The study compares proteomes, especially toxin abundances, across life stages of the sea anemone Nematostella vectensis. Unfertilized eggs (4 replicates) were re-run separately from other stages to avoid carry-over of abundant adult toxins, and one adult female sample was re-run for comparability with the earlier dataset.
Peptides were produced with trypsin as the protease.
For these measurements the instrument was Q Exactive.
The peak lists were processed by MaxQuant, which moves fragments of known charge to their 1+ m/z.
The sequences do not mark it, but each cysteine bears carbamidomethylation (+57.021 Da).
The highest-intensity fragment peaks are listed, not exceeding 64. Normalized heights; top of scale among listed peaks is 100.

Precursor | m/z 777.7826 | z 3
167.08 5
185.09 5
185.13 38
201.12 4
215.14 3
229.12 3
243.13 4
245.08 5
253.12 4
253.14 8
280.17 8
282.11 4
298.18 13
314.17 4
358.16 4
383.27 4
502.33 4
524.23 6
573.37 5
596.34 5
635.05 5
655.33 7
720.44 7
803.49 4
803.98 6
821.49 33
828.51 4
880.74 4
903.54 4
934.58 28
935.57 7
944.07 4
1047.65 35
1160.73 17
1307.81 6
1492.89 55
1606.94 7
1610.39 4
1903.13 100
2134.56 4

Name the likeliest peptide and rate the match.
ALEDPSLLGQFILLTFANLKK, confident, 99%

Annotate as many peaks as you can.
int(PS-H2O) 167.08; int(PS) 185.09; b2 185.13; int(SL) 201.12; int(LT) 215.14; int(LE) 243.13; int(ED) 245.08; int(PSL-H2O) 280.17; int(PSL) 298.18; b3 314.17; int(LED) 358.16; y4 502.33; y5 573.37; int(PSLLGQ) 596.34; y6 720.44; y14++ 803.49; y7 821.49; y16++ 903.54; y8 934.58; y9 1047.65; y10 1160.73; y11 1307.81; y13 1492.89; y17 1903.13

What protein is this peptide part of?
Ubiquitin-like modifier-activating enzyme ATG7 (NEMVEDRAFT_v1g30771, A7RFZ1), residues 121 to 141.

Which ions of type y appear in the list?
y4, y5, y6, y7, y8, y9, y10, y11, y13, y14, y16 and y17.